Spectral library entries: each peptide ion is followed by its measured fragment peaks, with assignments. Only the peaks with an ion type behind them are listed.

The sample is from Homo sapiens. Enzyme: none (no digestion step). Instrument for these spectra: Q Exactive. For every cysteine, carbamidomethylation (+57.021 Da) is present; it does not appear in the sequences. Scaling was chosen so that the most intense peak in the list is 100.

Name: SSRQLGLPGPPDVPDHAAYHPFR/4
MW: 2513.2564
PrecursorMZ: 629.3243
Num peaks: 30
110.070 14 imm. H
120.081 6 imm. F
127.087 4 int(PG-CO)
136.075 3 imm. Y
155.082 12 int(PG)
175.119 2 y1
213.088 4 int(PD)
310.141 4 int(PPD)
312.155 3 int(PDV)
331.172 2 b3
371.716 3 b7^2+
419.241 10 y3
443.207 2 int(HAAY)
464.214 2 int(PGPPD)
556.302 4 y4
597.287 2 y10-NH3^2+
621.284 4 int(PPDVPD)
714.428 23 a7
719.359 3 y5
742.419 56 b7
790.397 7 y6
861.435 9 y7
896.497 19 b9
998.490 9 y8
1210.559 30 y10
1309.643 11 y11
1521.724 48 y13
1618.771 100 y14
1675.811 27 y15
1772.853 54 y16
Posterior probability: 0.99

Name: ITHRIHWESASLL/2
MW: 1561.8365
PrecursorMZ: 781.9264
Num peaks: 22
102.056 4 imm. E
110.072 4 imm. H
379.721 4 b6^2+
403.160 5 int(WES)
472.765 9 b7^2+
508.300 8 b4
621.384 5 b5
725.382 3 y12^2+
758.445 25 b6
773.419 3 precursor-NH3^2+
916.529 5 a7
944.522 7 b7
1073.563 36 b8
1142.585 18 b9-H2O
1160.603 21 b9
1211.645 3 y10
1213.628 27 b10-H2O
1231.629 19 b10
1300.658 100 b11-H2O
1318.664 44 b11
1413.739 28 b12-H2O
1431.757 15 b12
Posterior probability: 0.99